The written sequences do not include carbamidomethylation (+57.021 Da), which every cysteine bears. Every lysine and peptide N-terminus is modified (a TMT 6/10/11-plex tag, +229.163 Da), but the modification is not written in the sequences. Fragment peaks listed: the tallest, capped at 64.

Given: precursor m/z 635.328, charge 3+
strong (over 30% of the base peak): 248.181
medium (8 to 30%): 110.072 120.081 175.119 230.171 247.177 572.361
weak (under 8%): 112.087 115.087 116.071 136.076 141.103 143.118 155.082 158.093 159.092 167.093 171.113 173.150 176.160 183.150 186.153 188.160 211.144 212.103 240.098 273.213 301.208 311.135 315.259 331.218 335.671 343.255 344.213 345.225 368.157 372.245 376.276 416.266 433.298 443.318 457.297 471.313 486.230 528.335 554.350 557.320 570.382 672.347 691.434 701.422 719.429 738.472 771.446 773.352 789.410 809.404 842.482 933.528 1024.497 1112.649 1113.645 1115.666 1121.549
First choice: AAVTFPGGTHDLWM(+15.99)R (0.85); another sequence or form (0.15)
Matched intensity: 38%; Bond coverage: 6 of 14; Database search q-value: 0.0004; Protein: Nitrate/nitrite binding protein NrtA (nrtA, P38043); Residues: 186-200; Measured neutral mass: 1902.962 Da
Matched peaks:
175.12: y1 +R
301.21: b1 +A
372.25: b2 +A
471.31: b3 +V
572.36: b4 +T
719.43: b5 +F
158.09: y1-NH3
557.32: y4-CH4SO
672.35: y5-CH4SO
809.40: y6-CH4SO
1024.50: y9-CH4SO
1121.55: y10-CH4SO
554.35: b4-H2O
701.42: b5-H2O
273.21: a1
443.32: a3
691.43: a5
212.10: internal-PGG
110.07: Imm-H
112.09: Imm-R-NH3
120.08: Imm-F
159.09: Imm-W
230.17: cleaved tag

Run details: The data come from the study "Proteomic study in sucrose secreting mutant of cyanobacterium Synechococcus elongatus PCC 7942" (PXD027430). The sample under study is from Synechococcus elongatus PCC 7942 = FACHB-805. Conditions of this sample: strain: PCC 7942. Peptides were generated by digestion with trypsin. Spectra were acquired on Q Exactive HF.